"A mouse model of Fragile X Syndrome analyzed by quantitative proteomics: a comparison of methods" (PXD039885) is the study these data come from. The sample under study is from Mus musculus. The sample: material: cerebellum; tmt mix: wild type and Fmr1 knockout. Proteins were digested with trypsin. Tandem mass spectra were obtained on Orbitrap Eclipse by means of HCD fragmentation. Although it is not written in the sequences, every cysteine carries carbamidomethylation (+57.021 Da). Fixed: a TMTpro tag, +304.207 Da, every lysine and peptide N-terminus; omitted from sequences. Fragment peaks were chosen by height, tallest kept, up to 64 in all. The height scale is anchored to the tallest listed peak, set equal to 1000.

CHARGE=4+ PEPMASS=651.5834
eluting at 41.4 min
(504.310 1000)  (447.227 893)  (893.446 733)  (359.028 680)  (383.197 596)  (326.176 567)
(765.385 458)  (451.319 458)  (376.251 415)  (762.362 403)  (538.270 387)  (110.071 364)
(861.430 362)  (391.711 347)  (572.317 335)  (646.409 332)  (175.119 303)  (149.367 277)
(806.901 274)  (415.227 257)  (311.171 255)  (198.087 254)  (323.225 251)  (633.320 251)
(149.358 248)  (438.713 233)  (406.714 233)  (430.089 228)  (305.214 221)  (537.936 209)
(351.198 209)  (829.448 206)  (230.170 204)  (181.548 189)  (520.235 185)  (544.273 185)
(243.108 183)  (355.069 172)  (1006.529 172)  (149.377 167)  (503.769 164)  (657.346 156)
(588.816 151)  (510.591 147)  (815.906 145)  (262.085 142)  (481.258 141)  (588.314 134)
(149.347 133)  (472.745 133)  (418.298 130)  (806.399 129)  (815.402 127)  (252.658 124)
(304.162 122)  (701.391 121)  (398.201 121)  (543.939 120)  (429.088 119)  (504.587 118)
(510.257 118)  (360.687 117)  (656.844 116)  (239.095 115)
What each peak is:
- y(1), 175.119
- y(2), 304.162
- y(4), 520.235
- y(5), 633.320
- y(6), 762.362
- y(7), 861.430
- b(1), 418.298
- b(3), 646.409
- b(7)++, 588.314
- b(8)++, 656.844
- b(10)+++, 510.257
- b(11)++, 815.402
- b(11)+++, 543.939
- b(11)-H2O++, 806.399
- imm. H, 110.071
- intact tag, 305.214
- b(10)+++ iso1, 510.591
- b(11)+++ iso1, 544.273
- b(7)++ iso1, 588.816
- b(8)++ iso1, 657.346
- b(11)++ iso1, 815.906
Ranking:
  LIDERDEHSETIVELSEER: 99%
Calculated mass: 2602.3047 Da; Matched intensity: 25%; Precursor neutral mass: 2602.304 Da